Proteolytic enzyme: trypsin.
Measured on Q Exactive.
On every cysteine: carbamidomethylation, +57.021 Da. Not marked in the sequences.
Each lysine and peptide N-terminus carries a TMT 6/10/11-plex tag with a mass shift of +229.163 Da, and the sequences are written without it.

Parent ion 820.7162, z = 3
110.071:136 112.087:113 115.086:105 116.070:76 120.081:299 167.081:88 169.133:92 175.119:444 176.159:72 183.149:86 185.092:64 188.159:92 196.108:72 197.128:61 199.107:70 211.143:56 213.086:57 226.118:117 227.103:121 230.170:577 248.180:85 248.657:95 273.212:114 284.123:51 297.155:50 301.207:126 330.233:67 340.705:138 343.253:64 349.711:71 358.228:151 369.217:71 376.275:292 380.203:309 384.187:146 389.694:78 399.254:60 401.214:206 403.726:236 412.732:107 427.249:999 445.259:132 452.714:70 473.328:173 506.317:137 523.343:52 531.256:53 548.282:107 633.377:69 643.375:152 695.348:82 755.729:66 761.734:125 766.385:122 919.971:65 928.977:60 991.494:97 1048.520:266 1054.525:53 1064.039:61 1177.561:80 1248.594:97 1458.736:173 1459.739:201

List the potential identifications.
  AGS[Phospho]PRGS[Phospho]PLAEGPQAFFPER (near certain)

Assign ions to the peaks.
112.087  imm. R-NH3
120.081  imm. F
175.119  y1
183.149  int(PL-CO)
199.107  int(PE-CO)
211.143  int(PL)
226.118  int(PQ)
227.103  int(PE)
230.170  tag ion
273.212  a1
284.123  int(EGP)
297.155  int(PQA)
301.207  b1
330.233  a2
340.705  b5-H3PO4²⁺
358.228  b2
369.217  b6-H3PO4²⁺
384.187  y3-NH3
389.694  b5²⁺
401.214  y3
427.249  b3-H3PO4
452.714  b7-H3PO4²⁺
531.256  y4-NH3
548.282  y4
695.348  y5
766.385  y6
991.494  y8
1048.520  y9
1177.561  y10
1248.594  y11
1458.736  y13
1459.739  y13+i

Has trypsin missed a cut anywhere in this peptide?
Cleavage was missed after R5, for a total of 1.

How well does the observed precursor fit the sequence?
The calculated m/z equals 820.7152; accordingly, the error equals +1.2 ppm.

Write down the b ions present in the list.
b1, b2 and b5.

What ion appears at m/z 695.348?
That peak, m/z 695.348, is y5: the last 5 residues (FFPER), charge 1+.